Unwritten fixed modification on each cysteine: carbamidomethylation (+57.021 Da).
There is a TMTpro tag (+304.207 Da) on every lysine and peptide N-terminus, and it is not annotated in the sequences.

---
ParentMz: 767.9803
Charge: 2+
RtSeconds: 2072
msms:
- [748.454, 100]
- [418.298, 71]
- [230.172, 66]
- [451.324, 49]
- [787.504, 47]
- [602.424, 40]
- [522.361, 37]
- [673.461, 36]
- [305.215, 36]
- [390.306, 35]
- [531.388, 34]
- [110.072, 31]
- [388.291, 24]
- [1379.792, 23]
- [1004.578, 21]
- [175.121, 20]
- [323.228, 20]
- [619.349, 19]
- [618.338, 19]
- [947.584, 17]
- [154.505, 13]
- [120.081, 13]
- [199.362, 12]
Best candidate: ILAANPEAK
Estimated confidence: high, 99%
PTMs: only the fixed ones
Monoisotopic mass: 1533.9376 Da
Explained intensity: 65%
Backbone bonds with an ion: 7 of 8
Organism: Mus musculus
Precursor neutral mass: 1533.946 Da
Order taken from the database: P6-E7
Marked peaks: cleaved tag 305.215, a1 390.306, b1 418.298, y1 451.324, y2 522.361, b2 531.388, b3 602.424, b4 673.461, y4 748.454, b5 787.504, y7 1004.578

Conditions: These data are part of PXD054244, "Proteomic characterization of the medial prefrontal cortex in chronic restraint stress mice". The analysed material came from Mus musculus. Recorded for this sample: material: medial prefrontal cortex. The proteins had been digested by trypsin. Acquisition instrument: Orbitrap Fusion Lumos.